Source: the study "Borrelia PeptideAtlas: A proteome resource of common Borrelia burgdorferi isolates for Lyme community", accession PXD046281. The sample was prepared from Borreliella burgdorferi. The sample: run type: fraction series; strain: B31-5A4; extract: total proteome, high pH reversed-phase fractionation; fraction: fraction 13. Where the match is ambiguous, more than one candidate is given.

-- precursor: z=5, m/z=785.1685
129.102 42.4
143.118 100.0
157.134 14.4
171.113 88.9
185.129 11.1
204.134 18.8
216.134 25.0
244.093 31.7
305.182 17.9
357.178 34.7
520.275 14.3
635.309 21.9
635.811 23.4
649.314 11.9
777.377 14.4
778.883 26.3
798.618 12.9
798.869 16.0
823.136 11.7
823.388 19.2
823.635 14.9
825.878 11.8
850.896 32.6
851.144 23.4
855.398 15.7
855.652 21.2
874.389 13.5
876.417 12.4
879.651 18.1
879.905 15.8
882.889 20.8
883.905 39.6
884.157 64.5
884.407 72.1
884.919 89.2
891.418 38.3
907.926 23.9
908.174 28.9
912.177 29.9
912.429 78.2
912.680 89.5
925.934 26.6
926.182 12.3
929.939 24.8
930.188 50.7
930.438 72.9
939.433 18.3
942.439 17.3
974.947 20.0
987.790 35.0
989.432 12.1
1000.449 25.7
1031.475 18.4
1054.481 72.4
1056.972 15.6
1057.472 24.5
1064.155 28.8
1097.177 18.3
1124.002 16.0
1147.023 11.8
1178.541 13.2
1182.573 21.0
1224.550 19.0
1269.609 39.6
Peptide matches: unknown
Precursor neutral mass: 3920.806 Da